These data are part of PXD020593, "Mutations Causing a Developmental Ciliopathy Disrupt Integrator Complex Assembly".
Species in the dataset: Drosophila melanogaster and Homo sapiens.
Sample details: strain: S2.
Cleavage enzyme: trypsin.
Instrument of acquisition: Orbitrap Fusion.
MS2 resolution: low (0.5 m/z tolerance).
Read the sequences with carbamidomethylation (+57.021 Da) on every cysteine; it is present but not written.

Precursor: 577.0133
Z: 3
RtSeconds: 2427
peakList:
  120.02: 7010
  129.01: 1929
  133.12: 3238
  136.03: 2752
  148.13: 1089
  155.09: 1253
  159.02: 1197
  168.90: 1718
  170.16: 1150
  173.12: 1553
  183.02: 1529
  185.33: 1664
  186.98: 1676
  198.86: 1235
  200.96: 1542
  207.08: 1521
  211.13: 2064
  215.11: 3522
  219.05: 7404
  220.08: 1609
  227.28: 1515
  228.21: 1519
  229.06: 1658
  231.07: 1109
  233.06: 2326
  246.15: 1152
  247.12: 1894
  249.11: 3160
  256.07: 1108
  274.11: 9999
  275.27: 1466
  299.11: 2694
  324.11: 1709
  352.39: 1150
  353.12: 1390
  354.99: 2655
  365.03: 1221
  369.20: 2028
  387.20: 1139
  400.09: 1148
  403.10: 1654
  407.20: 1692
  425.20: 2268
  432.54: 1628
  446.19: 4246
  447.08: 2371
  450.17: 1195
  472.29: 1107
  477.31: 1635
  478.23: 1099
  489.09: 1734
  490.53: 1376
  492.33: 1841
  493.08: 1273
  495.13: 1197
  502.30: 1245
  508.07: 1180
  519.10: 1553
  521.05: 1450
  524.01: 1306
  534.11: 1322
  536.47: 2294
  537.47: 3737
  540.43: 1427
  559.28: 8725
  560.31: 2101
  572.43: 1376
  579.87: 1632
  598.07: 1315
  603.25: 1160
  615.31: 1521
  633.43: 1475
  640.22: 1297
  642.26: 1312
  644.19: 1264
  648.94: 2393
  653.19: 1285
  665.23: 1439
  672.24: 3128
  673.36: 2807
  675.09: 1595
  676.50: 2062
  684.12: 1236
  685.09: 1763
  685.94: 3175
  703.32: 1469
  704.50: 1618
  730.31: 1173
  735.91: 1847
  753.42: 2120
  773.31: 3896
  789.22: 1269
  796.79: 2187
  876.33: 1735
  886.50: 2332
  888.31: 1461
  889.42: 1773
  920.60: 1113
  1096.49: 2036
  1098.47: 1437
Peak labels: 274.11 = y2, 446.19 = y4, 559.28 = y5, 672.24 = y6, 773.31 = y7, 886.50 = y8, 247.12 = b2, 730.31 = b7, 229.06 = b2-H2O, 403.10 = b4-H2O, 615.31 = b6-H2O, 219.05 = a2, 120.02 = immonium F, 560.31 = y5 13C
Hits:
  FVSSVLPLITLIGDVR	99%
PTMs: none
Calculated mass: 1728.0186 Da
Matched intensity: 28%
Backbone bonds with an ion: 8 of 15
Precursor neutral mass: 1728.018 Da
Stretches of unproven order: F1-V2, S3-P7, G13-D14, V15-R16